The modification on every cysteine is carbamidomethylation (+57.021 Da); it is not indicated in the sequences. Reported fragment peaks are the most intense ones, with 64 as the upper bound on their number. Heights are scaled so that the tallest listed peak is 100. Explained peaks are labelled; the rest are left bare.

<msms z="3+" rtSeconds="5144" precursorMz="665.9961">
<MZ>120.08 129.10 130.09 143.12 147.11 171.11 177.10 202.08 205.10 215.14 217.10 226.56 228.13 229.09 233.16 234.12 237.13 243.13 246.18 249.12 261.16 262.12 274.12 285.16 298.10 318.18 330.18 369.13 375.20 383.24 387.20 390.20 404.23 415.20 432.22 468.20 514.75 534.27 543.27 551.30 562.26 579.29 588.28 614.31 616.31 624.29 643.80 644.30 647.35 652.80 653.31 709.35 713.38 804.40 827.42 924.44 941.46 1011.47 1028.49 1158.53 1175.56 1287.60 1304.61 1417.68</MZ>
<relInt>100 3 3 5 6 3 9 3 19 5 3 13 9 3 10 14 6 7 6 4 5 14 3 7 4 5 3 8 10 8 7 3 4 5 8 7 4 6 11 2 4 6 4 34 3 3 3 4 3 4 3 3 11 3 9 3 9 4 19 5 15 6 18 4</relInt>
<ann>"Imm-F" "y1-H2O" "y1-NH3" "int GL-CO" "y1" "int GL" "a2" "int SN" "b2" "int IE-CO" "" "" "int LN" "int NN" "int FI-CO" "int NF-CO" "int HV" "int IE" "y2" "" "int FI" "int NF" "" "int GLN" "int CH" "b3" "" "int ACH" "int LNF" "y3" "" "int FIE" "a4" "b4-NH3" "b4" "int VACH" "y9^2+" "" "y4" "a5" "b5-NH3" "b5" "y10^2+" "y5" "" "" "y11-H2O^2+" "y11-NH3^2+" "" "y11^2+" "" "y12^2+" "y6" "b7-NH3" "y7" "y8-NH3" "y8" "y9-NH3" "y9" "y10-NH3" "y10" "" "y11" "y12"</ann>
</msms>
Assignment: FGLNFIEFSNNVACHVK, probability 0.99
Share of listed intensity explained: 89%
Species: Fervidobacterium pennivorans
Observed mass: 1994.966 Da
Order taken from the database: F1-G2

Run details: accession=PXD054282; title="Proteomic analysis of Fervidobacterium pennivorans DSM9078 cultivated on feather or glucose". Material from Fervidobacterium pennivorans DSM 9078 was analysed. Recorded for this sample: strain: DSM 9078; genome: CP003260. The protease used was trypsin. Spectra from Orbitrap Exploris 480.